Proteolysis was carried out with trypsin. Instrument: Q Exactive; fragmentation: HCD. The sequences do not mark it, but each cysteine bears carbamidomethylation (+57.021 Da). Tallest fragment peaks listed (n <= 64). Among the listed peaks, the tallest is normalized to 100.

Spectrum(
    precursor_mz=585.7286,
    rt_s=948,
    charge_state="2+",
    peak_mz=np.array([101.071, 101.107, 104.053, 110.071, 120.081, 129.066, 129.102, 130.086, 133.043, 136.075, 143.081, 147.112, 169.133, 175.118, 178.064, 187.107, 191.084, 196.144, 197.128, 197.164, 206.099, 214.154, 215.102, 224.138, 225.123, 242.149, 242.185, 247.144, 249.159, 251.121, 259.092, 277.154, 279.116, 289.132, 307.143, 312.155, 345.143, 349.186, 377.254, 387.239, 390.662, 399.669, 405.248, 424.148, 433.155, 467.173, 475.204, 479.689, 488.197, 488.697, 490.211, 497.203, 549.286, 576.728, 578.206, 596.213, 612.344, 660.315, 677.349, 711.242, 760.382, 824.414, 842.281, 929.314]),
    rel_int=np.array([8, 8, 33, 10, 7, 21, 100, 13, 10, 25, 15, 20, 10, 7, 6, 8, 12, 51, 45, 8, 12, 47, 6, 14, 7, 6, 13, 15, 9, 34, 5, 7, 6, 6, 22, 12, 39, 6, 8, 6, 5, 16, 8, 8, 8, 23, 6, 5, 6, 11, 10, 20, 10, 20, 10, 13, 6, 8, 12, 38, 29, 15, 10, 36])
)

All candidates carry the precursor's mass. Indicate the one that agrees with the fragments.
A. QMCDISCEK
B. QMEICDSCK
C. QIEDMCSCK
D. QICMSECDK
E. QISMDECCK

QISMDECCK, option E.

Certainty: good
Peak identities: a1 at 101.071, imm(K) at 101.107, imm(M) at 104.053, y1-H2O at 129.102, y1-NH3 at 130.086, imm(C(cam)) at 133.043, y1 at 147.112, a2 at 214.154, b2-H2O at 224.138, b2-NH3 at 225.123, b2 at 242.149, y2-H2O at 289.132, y2 at 307.143, b3-NH3 at 312.155, y3 at 467.173, prec-H2O++ at 576.728, y4-H2O at 578.206, y4 at 596.213, y5 at 711.242, y6 at 842.281, y7 at 929.314